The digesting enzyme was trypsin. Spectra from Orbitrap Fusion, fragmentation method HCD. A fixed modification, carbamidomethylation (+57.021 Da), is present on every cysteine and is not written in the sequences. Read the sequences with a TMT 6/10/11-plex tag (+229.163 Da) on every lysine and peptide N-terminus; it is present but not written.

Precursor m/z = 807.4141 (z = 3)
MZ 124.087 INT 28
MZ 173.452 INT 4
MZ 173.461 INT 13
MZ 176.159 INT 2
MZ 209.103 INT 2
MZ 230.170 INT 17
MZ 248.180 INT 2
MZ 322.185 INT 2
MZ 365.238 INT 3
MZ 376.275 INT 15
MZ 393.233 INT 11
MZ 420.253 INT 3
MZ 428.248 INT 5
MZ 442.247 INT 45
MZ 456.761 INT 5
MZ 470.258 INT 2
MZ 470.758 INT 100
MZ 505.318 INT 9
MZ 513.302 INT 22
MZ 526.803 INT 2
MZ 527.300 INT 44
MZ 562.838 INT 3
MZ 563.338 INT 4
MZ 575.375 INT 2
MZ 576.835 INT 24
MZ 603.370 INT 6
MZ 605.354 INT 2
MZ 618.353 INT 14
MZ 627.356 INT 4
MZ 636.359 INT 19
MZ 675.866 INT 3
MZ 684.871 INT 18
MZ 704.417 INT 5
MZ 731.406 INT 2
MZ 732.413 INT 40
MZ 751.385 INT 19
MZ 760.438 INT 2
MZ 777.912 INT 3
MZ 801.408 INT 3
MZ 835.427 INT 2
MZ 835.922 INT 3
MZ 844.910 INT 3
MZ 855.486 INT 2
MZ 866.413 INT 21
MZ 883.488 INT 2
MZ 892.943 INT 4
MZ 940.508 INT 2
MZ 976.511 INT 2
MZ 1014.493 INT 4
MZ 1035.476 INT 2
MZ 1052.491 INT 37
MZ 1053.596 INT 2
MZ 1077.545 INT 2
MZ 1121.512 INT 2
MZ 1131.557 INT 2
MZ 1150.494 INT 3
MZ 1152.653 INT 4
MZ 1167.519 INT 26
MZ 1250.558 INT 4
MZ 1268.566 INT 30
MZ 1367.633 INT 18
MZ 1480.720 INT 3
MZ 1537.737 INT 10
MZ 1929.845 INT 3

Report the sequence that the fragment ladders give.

The precursor ion at m/z 807.4141 carries charge 3+, so its neutral mass is 2419.220 Da.

The y series is read from the C-terminus and starts from water plus a proton (19.018):
y1 376.275: +357.257 = K(+229.16)
y2 505.318: +129.043 = E
y3 636.359: +131.041 = M
y4 751.385: +115.026 = D
y5 866.413: +115.028 = D
y6 1052.491: +186.078 = W
y7 1167.519: +115.028 = tentatively D
y8 1268.566: +101.047 = T
From: last y ion; to: whole peptide (MH+); difference: 1151.66 = an open gap

b series, N-terminal residue first, counted from a proton (1.007):
b1 393.233: +392.226 = Y with the terminal +229.16
b3 603.370: +210.137 = a gap that could be L/I + P
b4 732.413: +129.043 = E
b ion 1152.653: +420.240 = an open gap

Together the steps give Y{210.137}E{420.240}T{115.028}WDDMEK, with each open stretch written as its mass.

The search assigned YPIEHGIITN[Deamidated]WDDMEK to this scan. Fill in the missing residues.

210.137: PI, 210.137 by calculation
420.240: HGII, 420.249 by calculation
115.028: N[Deamidated], 115.027 by calculation
Peptide mass: 2419.214 Da (calculated).

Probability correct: 99%
Identified fragments:
230.170 → tag ion
365.238 → a1
376.275 → y1
393.233 → b1
505.318 → y2
575.375 → a3
576.835 → b8²⁺
603.370 → b3
618.353 → y3-H2O
627.356 → b9²⁺
636.359 → y3
675.866 → b10-H2O²⁺
684.871 → b10²⁺
704.417 → a4
732.413 → b4
751.385 → y4
777.912 → b11²⁺
801.408 → precursor-H2O³⁺
835.427 → b12²⁺
835.922 → b12²⁺ iso1
844.910 → y12²⁺
866.413 → y5
892.943 → b13²⁺
1014.493 → y15²⁺
1052.491 → y6
1150.494 → y7-NH3
1152.653 → b8
1167.519 → y7
1250.558 → y8-H2O
1268.566 → y8